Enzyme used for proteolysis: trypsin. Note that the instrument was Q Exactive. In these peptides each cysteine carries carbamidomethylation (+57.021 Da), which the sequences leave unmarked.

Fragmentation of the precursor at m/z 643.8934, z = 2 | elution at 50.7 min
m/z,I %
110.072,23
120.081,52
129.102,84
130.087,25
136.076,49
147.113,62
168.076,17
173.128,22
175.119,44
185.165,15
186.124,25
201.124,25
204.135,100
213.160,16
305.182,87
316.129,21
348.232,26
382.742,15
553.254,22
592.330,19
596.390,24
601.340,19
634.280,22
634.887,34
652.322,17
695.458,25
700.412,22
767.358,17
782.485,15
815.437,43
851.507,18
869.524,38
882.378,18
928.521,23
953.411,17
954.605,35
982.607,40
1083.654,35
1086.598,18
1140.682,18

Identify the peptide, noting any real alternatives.
RGLVVAVSSLTGK
Estimated confidence: confident

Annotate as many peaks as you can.
147.11 is y1, 204.14 is y2, 305.18 is y3, 592.33 is y6, 596.39 is b6, 695.46 is b7, 348.23 is b7²⁺, 782.49 is b8, 869.52 is b9, 982.61 is b10, 1083.65 is b11, 1140.68 is b12, 129.10 is y1-H2O, 130.09 is y1-NH3, 186.12 is y2-H2O, 382.74 is b8-H2O²⁺, 851.51 is b9-H2O, 954.61 is a10, 634.89 is p-H2O²⁺, 173.13 is int. SL-CO, 185.17 is int. LV-CO, 201.12 is int. SL, 213.16 is int. LV